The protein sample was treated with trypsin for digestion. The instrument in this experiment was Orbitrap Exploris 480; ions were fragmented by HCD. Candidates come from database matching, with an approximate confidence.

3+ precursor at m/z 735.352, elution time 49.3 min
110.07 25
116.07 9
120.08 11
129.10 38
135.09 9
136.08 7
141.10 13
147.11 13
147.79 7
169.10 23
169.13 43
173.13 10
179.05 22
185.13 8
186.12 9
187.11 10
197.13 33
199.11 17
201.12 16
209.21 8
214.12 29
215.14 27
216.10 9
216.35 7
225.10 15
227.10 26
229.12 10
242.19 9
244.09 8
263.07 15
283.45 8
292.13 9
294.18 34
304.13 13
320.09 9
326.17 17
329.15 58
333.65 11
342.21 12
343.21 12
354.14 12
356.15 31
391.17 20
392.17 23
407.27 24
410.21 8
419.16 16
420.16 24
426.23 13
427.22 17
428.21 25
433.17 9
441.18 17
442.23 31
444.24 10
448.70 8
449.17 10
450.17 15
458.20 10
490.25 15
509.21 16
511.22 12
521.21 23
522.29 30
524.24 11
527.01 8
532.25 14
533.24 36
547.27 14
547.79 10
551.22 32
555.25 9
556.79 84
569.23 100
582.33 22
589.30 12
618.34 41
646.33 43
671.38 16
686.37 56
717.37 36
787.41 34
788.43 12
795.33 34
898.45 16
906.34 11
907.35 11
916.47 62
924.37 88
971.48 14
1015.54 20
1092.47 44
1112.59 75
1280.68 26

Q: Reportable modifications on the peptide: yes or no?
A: No, there is none to report.

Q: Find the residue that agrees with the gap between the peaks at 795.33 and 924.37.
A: A residue mass of 129.04, that of glutamate (E), matches the observed gap of 129.04.

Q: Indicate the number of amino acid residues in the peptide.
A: Peptide length = 20 residues.

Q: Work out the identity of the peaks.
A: immonium H (110.07), y(1)-H2O (129.10), y(1) (147.11), b(2) (225.10), internal PVE (326.17), b(6)^2 (333.65), b(3) (354.14), internal PEE (356.15), internal PVET (427.22), y(4) (490.25), b(9)^2 (511.22), internal PEEPA (524.24), y(10)-H2O^2 (547.79), b(5)-H2O (551.22), y(10)^2 (556.79), b(5) (569.23), y(6) (686.37), y(7) (787.41), b(7) (795.33), y(8)-H2O (898.45), b(8)-NH3 (907.35), y(8) (916.47), b(8) (924.37), y(9) (1015.54), b(10) (1092.47), y(10) (1112.59), y(12) (1280.68)

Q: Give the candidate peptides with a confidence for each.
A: HSESQPEEPAPVETPVDEVK
Confidence: 0.99

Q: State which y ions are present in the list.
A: y1, y4, y6, y7, y8, y9, y10 and y12.

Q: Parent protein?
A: Glucosidase 2 subunit beta (prkcsh, A0A8M2BBI5), residues 328 to 347.